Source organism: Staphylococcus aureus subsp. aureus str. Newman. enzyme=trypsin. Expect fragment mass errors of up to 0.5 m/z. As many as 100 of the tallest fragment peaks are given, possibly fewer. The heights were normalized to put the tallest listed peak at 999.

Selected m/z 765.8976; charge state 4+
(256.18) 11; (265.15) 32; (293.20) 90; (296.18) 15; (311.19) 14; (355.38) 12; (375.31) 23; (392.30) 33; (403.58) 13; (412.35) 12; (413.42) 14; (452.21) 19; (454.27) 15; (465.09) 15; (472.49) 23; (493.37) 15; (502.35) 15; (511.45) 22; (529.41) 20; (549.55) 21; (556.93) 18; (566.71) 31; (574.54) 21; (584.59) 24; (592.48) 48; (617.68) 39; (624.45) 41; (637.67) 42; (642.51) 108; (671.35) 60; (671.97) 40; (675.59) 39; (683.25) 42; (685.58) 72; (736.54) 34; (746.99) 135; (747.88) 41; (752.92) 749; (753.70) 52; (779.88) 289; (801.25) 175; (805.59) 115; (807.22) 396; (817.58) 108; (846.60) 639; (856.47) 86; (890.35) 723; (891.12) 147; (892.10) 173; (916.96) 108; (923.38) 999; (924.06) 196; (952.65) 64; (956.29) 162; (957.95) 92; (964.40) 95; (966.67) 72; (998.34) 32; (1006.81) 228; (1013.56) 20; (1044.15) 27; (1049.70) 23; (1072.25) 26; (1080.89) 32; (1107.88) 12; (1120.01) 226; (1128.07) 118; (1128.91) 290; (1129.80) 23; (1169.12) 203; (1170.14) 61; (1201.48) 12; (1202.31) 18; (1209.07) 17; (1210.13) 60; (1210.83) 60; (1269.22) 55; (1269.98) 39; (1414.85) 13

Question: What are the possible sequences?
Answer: VAAADTIYPFTQAENVWLPNKNDIIEK
ID confidence: 0.99

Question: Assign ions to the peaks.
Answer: 592.48 y10^2; 685.58 y11^2; 856.47 y14^2; 892.10 y15^2; 956.29 y16^2; 1006.81 y17^2; 1128.91 y19^2; 752.92 y19^3; 1210.13 y20^2; 807.22 y20^3; 916.96 y23^3; 964.40 y25^3; 642.51 b7; 805.59 b8; 1049.70 b10; 675.59 b13^2; 846.60 b16^2; 746.99 y19-H2O^3; 801.25 y20-H2O^3; 624.45 b7-H2O; 1120.01 y19-H2O^2 or y19-NH3^2